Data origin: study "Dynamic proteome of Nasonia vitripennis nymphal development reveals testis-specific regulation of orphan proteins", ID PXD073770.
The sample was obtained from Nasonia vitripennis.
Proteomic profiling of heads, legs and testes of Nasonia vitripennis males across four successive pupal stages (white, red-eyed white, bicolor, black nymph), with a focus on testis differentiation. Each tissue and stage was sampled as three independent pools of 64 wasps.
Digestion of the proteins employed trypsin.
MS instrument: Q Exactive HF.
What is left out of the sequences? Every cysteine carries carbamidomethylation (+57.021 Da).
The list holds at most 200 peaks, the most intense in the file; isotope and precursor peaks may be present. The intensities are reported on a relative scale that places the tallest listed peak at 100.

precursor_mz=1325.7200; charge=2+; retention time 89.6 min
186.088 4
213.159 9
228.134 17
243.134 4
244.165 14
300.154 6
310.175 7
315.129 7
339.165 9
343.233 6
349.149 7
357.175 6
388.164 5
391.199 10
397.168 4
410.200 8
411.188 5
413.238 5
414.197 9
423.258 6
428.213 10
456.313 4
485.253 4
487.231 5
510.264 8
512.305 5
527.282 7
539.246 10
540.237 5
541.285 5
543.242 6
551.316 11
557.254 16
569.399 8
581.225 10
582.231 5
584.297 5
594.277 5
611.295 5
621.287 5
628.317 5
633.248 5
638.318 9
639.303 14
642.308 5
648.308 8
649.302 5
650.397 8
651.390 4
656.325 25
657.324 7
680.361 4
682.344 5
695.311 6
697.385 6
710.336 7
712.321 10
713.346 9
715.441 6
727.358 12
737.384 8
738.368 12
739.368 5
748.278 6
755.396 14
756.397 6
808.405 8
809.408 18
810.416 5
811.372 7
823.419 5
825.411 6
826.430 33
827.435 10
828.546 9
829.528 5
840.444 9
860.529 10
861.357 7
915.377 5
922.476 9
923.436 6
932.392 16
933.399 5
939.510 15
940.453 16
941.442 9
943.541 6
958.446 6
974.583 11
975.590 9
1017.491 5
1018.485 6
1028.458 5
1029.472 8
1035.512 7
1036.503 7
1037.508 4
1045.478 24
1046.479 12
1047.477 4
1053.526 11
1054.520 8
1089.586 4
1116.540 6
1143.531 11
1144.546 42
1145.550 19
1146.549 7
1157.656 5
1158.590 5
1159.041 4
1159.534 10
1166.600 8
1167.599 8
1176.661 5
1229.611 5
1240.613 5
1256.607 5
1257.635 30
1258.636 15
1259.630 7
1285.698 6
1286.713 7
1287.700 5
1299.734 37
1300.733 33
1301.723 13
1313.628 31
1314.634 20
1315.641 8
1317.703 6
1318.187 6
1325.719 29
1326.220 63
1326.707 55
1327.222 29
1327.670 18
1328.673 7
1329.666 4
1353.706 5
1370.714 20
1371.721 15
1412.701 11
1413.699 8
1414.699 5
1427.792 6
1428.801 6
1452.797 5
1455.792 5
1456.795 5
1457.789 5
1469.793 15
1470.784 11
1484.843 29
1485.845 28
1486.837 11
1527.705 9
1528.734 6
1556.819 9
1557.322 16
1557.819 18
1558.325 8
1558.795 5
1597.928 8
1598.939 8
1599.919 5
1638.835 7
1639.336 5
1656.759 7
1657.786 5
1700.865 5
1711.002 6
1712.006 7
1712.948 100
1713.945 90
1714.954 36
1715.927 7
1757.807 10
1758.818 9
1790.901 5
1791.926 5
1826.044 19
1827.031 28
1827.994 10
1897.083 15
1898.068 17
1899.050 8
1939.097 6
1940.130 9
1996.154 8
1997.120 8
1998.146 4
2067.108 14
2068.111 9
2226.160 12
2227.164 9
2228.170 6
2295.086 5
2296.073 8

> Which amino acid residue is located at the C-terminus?
It is lysine (K).

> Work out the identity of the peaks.
310.175 y2, 349.149 b3, 423.258 y3, 551.316 y4, 581.225 b5-H2O, 582.231 b5-H2O isotope, 650.397 y5, 695.311 b6-NH3, 712.321 b6, 825.411 b7, 860.529 y7, 940.453 b8, 974.583 y8, 975.590 y8 isotope, 1035.512 b9-H2O, 1036.503 b9-NH3, 1037.508 b9-NH3 isotope, 1053.526 b9, 1054.520 b9 isotope, 1089.586 y9, 1166.600 b10, 1167.599 b10 isotope, 1299.734 y11, 1300.733 y11 isotope, 1325.719 precursor++, 1326.220 precursor++ isotope, 1484.843 y13, 1485.845 y13 isotope, 1486.837 y13 2nd isotope, 1597.928 y14, 1598.939 y14 isotope, 1711.002 y15, 1712.006 y15 isotope, 1790.901 b16, 1826.044 y16, 1939.097 y17

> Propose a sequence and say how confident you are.
NSFSYILDLIGKPIDNPIVQLYK
Reliability: 90%
Further peaks fit a co-eluting peptide: ELNAEVVALPYENEDLALVIIVPK, 2+, precursor 1326.23. Ions: 243.134 b2, 244.165 y2, 343.233 y3, 357.175 b3, 428.213 b4, 557.254 b5, 569.399 y5, 656.325 b6, 755.396 b7, 826.430 b8, 939.510 b9, 1328.673 b12, 1712.948 y15